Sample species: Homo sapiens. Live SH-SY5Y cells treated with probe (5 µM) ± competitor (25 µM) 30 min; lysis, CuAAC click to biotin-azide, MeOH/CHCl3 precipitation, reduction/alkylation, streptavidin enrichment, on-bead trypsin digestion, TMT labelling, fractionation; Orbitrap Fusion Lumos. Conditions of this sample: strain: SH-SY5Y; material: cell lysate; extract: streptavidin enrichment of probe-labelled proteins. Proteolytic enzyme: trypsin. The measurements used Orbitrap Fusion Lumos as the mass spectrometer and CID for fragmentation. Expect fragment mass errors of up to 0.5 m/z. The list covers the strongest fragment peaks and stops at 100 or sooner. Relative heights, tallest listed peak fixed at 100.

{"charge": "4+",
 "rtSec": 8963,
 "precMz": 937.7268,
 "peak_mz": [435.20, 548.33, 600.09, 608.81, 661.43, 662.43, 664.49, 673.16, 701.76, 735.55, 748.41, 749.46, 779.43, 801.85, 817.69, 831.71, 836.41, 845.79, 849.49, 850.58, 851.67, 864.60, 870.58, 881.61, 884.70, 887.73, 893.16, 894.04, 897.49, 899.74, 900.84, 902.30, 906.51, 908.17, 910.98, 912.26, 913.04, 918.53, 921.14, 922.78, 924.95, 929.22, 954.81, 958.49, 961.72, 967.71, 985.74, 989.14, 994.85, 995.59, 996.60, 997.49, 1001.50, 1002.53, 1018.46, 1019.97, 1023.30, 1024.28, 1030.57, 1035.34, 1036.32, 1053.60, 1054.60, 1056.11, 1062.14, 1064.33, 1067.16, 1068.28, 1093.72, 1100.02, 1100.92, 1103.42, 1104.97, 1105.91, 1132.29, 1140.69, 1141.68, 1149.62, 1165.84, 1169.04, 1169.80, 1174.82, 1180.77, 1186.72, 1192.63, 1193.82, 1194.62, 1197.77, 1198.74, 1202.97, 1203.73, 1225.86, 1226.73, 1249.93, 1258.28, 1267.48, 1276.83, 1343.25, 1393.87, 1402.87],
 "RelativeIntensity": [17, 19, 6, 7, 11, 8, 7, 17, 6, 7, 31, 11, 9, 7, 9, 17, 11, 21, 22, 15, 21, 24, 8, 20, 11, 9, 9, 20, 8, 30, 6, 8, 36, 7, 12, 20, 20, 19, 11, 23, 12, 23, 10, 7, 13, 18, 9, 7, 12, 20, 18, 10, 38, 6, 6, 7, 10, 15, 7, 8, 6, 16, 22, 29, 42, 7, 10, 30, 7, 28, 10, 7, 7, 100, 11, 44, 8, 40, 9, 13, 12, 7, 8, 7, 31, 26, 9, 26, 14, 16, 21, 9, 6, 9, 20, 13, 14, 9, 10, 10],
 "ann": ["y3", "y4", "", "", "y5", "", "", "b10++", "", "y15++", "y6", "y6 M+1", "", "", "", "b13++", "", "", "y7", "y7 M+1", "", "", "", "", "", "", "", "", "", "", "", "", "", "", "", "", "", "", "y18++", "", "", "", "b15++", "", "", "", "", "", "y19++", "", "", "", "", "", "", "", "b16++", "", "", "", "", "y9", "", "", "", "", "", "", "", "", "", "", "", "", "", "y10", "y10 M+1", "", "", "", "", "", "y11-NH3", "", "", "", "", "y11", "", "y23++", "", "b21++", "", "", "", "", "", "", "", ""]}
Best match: K[TMT6plex]LADQC[Carbamidomethyl]TGLQGFLVFHSFGGGTGSGFTSLLMER
Assignment confidence: weak
Alternative assignments: [TMT6plex]-KLADQC[Carbamidomethyl]TGLQGFLVFHSFGGGTGSGFTSLLMER - very weak